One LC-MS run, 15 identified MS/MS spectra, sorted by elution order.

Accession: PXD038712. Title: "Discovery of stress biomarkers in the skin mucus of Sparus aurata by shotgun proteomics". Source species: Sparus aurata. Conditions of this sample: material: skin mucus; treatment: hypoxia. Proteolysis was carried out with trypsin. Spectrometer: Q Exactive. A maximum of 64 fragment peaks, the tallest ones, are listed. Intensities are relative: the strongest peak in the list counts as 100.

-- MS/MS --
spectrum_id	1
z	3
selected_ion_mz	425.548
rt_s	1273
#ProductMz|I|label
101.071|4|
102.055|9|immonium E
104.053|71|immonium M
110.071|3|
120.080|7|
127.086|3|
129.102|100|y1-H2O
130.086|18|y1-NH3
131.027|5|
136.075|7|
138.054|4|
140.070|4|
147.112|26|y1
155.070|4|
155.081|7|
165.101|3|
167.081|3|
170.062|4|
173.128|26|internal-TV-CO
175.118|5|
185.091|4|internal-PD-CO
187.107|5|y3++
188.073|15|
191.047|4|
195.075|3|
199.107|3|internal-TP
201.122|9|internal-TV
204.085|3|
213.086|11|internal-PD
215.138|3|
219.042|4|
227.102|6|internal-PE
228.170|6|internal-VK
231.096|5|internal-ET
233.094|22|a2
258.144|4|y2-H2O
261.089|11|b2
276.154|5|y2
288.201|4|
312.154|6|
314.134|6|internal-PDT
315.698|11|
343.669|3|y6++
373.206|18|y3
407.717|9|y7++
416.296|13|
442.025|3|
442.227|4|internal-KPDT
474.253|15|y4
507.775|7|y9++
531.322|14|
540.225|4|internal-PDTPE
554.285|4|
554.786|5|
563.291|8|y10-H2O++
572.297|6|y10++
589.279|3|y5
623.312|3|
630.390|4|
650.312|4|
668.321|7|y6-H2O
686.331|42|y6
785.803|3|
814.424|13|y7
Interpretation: METVKPDTPEK - confident, 99%

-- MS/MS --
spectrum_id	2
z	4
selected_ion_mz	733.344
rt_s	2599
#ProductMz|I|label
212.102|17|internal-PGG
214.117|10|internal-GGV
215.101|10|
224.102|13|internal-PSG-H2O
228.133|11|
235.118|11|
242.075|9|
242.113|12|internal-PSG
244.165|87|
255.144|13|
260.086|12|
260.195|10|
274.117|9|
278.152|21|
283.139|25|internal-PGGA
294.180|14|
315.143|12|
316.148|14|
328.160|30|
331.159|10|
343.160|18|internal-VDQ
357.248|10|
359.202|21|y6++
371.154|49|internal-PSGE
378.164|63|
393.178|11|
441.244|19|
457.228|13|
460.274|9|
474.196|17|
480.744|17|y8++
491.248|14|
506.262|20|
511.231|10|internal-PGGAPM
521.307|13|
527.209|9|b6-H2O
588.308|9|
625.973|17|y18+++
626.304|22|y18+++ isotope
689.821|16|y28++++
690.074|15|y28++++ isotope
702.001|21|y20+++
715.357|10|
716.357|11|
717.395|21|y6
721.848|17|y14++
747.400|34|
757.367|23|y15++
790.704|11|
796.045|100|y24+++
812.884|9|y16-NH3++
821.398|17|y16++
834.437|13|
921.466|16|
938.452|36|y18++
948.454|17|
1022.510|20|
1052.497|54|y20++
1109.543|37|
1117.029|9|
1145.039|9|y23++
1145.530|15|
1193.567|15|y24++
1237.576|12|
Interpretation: SSPSGEPGGAPMPHQAGPGGVDQDSAEVRR - probable, 90%

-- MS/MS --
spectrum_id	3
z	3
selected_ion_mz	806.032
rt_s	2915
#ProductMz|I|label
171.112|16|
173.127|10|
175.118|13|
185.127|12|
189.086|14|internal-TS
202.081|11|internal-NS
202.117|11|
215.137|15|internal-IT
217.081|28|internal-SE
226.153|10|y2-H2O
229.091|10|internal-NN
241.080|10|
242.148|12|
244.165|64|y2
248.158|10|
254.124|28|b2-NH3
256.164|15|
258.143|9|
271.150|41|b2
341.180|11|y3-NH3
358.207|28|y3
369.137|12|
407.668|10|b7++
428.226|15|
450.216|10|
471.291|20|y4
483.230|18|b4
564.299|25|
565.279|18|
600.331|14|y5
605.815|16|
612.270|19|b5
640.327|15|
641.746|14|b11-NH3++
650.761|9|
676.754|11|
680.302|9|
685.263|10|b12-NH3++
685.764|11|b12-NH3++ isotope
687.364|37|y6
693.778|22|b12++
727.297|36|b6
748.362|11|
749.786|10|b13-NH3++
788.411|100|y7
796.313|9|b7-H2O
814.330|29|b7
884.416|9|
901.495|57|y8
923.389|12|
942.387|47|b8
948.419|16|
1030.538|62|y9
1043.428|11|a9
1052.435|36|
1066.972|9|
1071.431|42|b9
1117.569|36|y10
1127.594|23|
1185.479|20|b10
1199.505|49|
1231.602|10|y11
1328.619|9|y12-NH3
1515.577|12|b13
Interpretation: NRPDEDSQENNSEITSELNPK - confident, 99%

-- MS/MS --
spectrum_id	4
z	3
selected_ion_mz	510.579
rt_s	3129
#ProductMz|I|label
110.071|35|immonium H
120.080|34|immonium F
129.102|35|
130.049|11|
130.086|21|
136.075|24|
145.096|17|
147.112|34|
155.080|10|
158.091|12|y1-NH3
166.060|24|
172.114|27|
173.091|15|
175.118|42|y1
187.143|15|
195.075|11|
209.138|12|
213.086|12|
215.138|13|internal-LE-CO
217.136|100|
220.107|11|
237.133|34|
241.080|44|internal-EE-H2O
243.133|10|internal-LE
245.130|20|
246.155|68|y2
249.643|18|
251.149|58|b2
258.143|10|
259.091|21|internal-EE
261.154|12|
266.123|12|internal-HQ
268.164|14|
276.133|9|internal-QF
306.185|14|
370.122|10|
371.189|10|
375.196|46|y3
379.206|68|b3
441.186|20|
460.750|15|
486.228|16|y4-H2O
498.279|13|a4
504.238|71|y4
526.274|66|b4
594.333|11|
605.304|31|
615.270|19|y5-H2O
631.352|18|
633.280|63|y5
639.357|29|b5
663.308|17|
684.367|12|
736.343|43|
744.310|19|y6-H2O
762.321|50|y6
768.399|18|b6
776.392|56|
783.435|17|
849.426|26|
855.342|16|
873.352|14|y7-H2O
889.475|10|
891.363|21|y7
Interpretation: LHQFLEEEEEAR - confident, 99%

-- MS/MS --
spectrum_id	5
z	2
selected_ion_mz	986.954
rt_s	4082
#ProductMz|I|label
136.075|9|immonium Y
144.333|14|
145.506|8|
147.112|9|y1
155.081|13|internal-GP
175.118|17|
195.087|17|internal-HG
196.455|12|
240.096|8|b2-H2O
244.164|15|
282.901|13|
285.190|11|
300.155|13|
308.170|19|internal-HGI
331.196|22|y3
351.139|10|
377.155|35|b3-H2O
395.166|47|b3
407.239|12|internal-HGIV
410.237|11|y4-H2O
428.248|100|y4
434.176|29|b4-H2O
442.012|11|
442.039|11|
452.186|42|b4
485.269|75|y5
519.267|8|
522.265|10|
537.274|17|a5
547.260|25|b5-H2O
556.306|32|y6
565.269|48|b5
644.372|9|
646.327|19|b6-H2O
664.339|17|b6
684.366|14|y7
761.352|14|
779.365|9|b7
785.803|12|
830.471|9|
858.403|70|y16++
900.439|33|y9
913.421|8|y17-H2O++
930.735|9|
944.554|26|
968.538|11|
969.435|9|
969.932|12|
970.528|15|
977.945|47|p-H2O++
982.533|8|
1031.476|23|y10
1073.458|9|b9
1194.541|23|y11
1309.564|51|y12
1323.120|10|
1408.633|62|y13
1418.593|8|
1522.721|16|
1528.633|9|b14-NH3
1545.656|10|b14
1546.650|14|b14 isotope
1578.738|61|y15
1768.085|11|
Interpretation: EQHGIVDYMSEQAGPPSK - confident, 99%

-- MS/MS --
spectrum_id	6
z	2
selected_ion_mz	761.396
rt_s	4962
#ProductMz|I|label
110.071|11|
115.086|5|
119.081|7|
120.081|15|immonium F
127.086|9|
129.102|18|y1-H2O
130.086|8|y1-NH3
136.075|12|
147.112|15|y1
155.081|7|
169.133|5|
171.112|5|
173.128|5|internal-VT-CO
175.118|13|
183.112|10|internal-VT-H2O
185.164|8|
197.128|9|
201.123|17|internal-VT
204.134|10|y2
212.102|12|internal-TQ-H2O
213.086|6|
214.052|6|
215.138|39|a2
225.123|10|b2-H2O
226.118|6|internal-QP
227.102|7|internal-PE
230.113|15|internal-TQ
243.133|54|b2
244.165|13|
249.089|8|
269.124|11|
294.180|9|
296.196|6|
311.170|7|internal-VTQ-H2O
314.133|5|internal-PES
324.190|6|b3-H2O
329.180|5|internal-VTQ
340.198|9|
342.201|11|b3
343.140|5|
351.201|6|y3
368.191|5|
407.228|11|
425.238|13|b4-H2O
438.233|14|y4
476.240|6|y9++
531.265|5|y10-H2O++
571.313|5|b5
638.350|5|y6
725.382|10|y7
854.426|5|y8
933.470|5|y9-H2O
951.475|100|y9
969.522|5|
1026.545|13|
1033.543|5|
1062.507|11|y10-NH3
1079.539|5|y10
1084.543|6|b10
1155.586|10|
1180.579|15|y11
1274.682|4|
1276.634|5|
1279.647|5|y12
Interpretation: ELVTQPESSLSFGK - confident, 99%
Probably mixed in: GPNVEGPDVDVSLPK/2 at m/z 761.89, with b2 155.08, y2 244.17, b3 269.12, b4 368.19, y9 969.52, y10 1026.55, y11 1155.59

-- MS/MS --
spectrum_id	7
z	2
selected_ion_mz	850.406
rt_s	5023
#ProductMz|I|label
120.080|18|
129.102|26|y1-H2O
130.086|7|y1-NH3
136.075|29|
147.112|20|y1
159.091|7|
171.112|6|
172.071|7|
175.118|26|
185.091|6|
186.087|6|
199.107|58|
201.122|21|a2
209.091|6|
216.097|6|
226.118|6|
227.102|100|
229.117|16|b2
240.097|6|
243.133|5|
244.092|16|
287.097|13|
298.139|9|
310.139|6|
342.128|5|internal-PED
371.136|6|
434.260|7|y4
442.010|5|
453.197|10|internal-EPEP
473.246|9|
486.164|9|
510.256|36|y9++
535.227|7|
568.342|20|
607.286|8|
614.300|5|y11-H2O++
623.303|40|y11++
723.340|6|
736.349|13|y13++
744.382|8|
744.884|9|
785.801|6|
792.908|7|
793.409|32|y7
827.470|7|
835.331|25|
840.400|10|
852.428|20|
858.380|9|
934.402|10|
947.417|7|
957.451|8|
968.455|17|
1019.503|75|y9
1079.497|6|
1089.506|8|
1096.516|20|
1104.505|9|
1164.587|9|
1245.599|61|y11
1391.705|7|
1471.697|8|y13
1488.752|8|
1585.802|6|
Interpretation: VEPEPEPEDMISTVK - probable, 90%

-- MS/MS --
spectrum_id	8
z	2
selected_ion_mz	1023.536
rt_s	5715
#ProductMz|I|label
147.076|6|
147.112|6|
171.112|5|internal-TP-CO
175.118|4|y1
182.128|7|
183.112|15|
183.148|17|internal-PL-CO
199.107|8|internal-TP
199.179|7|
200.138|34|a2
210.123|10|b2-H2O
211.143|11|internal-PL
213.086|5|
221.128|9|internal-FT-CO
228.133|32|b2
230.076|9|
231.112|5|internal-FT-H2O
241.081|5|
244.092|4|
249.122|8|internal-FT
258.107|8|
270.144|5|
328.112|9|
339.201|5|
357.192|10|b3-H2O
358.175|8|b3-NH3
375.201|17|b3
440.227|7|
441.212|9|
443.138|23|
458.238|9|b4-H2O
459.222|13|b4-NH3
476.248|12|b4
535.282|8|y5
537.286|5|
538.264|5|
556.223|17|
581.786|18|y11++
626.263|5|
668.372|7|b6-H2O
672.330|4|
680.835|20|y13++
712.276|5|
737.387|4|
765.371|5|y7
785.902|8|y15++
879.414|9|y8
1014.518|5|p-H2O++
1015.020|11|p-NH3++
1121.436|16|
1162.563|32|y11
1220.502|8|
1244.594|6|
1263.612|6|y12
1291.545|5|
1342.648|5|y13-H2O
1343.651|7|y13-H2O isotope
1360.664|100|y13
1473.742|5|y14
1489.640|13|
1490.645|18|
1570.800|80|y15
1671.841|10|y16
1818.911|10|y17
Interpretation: QVFTPLPTPSVNTESSVSR - probable, 90%

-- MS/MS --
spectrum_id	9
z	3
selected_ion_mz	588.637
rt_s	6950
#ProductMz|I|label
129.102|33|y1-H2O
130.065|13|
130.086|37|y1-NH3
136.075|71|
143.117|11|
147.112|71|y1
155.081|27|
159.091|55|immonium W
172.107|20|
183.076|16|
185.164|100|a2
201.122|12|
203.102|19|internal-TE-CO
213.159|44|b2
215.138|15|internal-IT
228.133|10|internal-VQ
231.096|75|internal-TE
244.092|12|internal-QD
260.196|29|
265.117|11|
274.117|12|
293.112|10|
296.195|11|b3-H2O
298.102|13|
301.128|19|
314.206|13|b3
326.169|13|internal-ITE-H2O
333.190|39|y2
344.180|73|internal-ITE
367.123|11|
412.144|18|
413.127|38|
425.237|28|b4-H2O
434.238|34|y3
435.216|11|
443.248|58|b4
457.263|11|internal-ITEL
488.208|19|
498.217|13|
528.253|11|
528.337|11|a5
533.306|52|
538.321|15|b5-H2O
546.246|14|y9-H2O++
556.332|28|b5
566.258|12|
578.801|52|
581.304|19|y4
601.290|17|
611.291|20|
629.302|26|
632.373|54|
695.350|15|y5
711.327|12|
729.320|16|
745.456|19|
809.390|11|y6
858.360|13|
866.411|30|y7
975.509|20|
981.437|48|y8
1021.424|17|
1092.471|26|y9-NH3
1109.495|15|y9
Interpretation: VITELVQDGNNFTWK - confident, 99%

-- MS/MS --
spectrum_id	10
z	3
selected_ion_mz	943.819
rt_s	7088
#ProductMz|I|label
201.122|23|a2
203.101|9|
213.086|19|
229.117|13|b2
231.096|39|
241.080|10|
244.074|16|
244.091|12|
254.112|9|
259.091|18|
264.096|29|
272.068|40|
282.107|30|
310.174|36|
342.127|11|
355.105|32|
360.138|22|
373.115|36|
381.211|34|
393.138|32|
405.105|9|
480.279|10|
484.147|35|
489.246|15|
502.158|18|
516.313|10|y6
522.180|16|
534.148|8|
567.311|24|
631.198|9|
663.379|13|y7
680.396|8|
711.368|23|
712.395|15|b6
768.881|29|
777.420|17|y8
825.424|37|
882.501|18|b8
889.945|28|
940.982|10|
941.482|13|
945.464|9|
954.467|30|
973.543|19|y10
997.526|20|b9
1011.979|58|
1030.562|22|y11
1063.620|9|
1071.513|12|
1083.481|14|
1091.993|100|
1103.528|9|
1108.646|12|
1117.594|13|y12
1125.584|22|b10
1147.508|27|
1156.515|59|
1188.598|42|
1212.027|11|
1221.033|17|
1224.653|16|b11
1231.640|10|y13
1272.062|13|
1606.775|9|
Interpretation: EVDRIVGLDQVSTGENSGPVNFGAAGLK - probable, 90%
Probably mixed in: QC(+57.02)TEEC(+57.02)DEELDNEDRNLLSVAYK/3 at m/z 944.07, with y2 310.17, y3 381.21, y4 480.28, y5 567.31, y6 680.40, y9 1063.62

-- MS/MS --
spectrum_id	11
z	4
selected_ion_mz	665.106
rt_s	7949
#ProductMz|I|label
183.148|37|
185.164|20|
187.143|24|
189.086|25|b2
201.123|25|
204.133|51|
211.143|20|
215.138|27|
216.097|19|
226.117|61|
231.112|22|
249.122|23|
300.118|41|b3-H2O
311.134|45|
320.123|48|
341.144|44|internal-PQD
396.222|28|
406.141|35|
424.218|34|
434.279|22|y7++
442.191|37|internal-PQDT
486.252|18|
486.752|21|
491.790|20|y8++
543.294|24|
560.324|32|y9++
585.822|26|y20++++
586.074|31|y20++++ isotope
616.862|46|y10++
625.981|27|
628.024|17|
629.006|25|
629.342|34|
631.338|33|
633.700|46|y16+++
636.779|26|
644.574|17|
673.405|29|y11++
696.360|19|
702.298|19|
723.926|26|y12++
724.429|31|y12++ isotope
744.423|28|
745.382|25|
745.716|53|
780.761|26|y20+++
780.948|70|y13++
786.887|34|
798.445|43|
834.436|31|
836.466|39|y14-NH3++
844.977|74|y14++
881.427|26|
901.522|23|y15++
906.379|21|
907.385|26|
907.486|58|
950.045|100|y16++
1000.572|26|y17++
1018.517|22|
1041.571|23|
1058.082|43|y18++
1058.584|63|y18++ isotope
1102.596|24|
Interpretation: STEPQDTPIQNTLLHDIVNPLRR - confident, 99%

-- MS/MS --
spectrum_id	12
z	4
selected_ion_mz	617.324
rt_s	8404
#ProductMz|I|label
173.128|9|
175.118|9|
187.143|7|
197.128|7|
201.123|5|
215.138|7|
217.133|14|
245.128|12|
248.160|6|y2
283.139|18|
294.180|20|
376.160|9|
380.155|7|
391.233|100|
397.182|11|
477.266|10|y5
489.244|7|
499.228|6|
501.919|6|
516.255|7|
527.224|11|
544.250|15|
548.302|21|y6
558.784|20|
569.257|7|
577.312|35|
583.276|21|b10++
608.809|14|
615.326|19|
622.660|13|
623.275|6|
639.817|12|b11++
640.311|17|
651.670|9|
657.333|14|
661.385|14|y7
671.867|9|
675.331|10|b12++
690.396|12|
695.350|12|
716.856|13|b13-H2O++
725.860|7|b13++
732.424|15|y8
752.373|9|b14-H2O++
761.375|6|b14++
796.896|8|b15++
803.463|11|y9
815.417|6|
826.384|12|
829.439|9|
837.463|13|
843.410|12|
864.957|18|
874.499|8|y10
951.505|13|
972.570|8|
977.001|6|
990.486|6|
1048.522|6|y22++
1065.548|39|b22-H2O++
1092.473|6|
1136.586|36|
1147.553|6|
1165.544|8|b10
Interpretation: KLEHDIEEGNIATAAAAALASAATK - confident, 99%

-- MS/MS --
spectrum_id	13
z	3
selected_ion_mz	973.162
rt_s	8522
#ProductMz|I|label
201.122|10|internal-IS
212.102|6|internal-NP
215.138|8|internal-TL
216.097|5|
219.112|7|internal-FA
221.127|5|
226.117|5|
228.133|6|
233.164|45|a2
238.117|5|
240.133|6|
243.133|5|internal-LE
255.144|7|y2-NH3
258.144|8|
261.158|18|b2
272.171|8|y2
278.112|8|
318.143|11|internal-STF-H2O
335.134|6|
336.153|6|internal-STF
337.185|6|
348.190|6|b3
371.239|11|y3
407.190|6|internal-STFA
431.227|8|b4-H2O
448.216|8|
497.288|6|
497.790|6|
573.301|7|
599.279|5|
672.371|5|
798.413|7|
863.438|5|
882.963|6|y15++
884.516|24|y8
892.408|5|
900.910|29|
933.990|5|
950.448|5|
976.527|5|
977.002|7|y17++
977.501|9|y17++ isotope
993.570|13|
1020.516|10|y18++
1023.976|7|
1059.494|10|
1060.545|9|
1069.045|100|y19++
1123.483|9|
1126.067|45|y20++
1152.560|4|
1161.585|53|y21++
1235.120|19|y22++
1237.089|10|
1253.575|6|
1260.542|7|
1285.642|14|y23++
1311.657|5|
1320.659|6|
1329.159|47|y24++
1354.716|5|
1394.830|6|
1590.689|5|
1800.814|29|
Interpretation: FISTFANPSSTGLYFREDGTLLEVPR - probable, 90%

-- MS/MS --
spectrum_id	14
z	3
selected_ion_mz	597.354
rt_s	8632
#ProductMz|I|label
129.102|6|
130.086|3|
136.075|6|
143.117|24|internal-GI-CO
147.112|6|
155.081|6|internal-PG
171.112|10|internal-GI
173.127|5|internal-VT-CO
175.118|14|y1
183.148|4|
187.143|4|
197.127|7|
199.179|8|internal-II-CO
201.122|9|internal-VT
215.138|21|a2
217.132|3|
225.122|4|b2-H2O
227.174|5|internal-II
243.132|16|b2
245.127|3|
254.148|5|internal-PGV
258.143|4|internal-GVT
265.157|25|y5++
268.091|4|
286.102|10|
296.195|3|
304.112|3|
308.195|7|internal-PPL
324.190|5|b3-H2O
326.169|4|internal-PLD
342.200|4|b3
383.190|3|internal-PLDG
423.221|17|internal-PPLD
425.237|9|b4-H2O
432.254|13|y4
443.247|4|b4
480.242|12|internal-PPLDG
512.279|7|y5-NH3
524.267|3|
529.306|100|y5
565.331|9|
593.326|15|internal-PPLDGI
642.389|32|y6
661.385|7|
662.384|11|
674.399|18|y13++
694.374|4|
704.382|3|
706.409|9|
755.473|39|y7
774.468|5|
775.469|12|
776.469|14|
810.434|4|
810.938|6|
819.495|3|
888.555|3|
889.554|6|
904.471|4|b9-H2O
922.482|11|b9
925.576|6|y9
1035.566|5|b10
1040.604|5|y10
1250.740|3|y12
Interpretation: ELVTPPLDGIILPGVTR - confident, 99%

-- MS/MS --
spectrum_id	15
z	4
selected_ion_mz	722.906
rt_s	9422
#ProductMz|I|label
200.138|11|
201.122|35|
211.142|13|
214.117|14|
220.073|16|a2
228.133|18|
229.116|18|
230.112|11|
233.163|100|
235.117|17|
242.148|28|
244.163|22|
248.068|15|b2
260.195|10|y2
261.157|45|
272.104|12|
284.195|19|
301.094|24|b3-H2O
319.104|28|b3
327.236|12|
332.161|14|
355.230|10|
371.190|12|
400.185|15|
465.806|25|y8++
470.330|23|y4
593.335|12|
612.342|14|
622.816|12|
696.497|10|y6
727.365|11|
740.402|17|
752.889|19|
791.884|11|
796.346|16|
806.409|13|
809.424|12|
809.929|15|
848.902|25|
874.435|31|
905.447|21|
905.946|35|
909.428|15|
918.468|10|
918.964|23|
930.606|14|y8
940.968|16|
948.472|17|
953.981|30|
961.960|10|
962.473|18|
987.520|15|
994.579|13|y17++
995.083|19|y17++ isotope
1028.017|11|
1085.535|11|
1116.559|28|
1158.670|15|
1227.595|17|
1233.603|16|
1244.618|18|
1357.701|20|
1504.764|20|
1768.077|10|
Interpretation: C(+57.02)SAAALDVLANVFRDELLPHLLPLLK - probable, 90%
Probably mixed in: LGLALNYSVFHYEIANNPK/3 at m/z 721.71, with y2 244.16, b3 284.20, b4 355.23, y8 948.47, y9 1085.54